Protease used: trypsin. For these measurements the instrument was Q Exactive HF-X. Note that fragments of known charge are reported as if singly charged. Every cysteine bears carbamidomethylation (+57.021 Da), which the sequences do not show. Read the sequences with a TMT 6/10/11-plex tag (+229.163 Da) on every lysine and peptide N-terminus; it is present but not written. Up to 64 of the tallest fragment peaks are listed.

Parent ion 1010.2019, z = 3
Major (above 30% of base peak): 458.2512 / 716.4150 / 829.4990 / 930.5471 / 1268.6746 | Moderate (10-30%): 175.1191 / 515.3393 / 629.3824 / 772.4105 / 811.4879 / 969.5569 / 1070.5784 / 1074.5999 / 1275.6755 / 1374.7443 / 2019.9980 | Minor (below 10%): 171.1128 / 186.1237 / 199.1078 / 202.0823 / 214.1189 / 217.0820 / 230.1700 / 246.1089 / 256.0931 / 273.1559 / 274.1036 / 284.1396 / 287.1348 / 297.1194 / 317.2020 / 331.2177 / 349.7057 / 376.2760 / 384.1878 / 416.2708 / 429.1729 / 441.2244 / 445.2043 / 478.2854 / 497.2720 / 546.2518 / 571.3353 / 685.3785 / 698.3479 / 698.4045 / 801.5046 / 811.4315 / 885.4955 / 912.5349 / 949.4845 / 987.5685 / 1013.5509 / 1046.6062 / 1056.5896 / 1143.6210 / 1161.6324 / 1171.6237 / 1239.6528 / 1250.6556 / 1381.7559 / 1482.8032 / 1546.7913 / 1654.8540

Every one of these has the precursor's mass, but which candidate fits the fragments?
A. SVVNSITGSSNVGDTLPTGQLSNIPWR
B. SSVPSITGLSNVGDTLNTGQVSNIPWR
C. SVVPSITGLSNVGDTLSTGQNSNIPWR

It is A, SVVNSITGSSNVGDTLPTGQLSNIPWR.

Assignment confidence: high, 99%
What each peak is: 171.11 = PT-CO internal, 175.12 = y1, 186.12 = VN-CO internal, 199.11 = PT internal, 202.08 = NS internal, 214.12 = VN internal, 217.08 = DT internal, 230.17 = whole tag, 246.11 = TGS internal, 256.09 = GDT-H2O internal, 274.10 = GDT internal, 284.14 = PW internal, 287.13 = TGQ internal, 317.20 = b1, 384.19 = PTGQ internal, 416.27 = b2, 441.22 = y3-NH3, 458.25 = y3, 497.27 = PTGQL internal, 515.34 = b3, 571.34 = y4, 629.38 = b4, 685.38 = y5, 698.40 = b5-H2O, 716.42 = b5, 772.41 = y6, 801.50 = a6, 811.49 = b6-H2O, 829.50 = b6, 885.50 = y7, 912.53 = b7-H2O, 930.55 = b7, 969.56 = b8-H2O, 987.57 = b8, 1013.55 = y8, 1046.61 = a9, 1056.59 = b9-H2O, 1070.58 = y9, 1074.60 = b9, 1143.62 = b10-H2O, 1161.63 = b10, 1171.62 = y10, 1250.66 = y11-H2O, 1268.67 = y11, 1275.68 = b11, 1374.74 = b12, 1381.76 = y12, 1482.80 = y13, 1546.79 = b14, 1654.85 = y15